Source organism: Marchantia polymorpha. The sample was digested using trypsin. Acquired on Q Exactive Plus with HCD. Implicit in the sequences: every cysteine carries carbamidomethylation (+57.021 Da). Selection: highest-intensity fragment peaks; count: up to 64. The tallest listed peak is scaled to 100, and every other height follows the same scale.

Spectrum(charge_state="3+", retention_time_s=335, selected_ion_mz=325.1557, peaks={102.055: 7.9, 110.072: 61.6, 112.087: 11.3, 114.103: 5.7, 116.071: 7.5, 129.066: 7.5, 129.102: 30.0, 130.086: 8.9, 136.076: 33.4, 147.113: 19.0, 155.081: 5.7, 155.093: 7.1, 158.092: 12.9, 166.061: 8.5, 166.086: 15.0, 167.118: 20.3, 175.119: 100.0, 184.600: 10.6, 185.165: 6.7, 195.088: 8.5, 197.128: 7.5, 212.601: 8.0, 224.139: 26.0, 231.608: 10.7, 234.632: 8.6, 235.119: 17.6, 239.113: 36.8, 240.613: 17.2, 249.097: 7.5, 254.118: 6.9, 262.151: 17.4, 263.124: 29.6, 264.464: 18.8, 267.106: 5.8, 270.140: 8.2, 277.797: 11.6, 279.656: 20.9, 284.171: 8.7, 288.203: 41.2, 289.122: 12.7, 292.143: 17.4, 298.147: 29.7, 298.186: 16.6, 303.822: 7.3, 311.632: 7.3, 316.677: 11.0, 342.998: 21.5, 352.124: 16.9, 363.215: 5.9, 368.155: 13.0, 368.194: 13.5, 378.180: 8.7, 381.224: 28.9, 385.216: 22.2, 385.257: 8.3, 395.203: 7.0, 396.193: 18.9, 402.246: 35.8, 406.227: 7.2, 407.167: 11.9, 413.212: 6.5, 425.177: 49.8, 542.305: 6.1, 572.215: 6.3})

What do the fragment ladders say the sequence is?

The uncharged mass of the precursor at m/z 325.1557 (3+) is 972.445 Da.

y series, C-terminal residue first, counted from water plus a proton (19.018):
y1 175.119: +156.101 = R
y2 288.203: +113.084 = L/I
y3 402.246: +114.043 = N
Interval from the last y ion to the full peptide (MH+): 571.21 = an unresolved gap

The b ladder begins at 1.007 (a proton) and is read from the N-terminus:
b2 239.113: +238.106 = maybe H + T; order not shown
b3 368.155: +129.042 = E
b4 425.177: +57.022 = G
b5 572.215: +147.038 = M(+15.99)
Last b -> MH+ - H2O (whole peptide): 383.23 = an unresolved gap

Reading, N- to C-terminus: (238.106 Da)EGM(+15.99)NLR (unresolved stretches are given as masses). L = Leu or Ile.

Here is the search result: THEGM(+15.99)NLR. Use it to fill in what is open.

TH weighs 238.107, for the gap of 238.106.
The peptide's calculated mass is 972.445 Da.

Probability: 0.99
Annotated peaks: immonium E (102.055); immonium H (110.072); immonium R-NH3 (112.087); y1-NH3 (158.092); y1 (175.119); b2 (239.113); y2 (288.203); p-CH4SO+++ (303.822); b3 (368.155); y3-NH3 (385.216); y3 (402.246); b4-H2O (407.167); b4 (425.177); y5-CH4SO (542.305); b5 (572.215)